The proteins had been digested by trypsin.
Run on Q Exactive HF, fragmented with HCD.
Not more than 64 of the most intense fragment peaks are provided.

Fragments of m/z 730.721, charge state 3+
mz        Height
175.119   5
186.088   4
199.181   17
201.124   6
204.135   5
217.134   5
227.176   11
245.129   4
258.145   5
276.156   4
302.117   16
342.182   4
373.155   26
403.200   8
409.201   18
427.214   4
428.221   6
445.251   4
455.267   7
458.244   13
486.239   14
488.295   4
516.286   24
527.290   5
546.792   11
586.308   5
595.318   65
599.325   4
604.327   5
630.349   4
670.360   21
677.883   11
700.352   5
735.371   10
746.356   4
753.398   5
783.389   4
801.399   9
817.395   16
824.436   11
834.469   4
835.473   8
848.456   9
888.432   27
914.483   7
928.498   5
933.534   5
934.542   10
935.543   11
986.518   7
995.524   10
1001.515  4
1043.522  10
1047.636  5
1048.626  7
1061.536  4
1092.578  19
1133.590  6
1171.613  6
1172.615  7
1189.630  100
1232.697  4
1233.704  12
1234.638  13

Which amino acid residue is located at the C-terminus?
The residue is lysine (K).

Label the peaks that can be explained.
276.16 is y2 +EK, 604.33 is y5 +NTL, 735.37 is y6 +M, 848.46 is y7 +I, 995.52 is y8 +F, 1092.58 is y9 +P, 546.79 is y9²⁺, 1189.63 is y10 +P, 595.32 is y10²⁺, 227.18 is b2 +IL, 445.25 is b4 +M(ox)A, 516.29 is b5 +A, 670.36 is b7 +PG, 817.40 is b8 +M(ox), 888.43 is b9 +A, 1001.52 is b10 +I, 258.15 is y2-H2O, 1171.61 is y10-H2O, 586.31 is y10-H2O²⁺, 753.40 is b8-CH4SO, 824.44 is b9-CH4SO, 199.18 is a2, 217.13 is int(PF-CO), 245.13 is int(PF), 302.12 is int(PGM(ox)), 342.18 is int(PPF), 373.16 is int(APGM(ox)), 403.20 is int(LM(ox)AA), 455.27 is int(IPPF), 486.24 is int(PGM(ox)AI), 700.35 is int(PPFIMN), 1172.62 is y10-H2O+i

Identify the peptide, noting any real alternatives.
ILM(ox)AAPGM(ox)AIPPFIMNTLEK [near certain]

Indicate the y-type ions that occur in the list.
y2, y5, y6, y7, y8, y9 and y10.

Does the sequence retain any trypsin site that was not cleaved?
Missed sites: 0.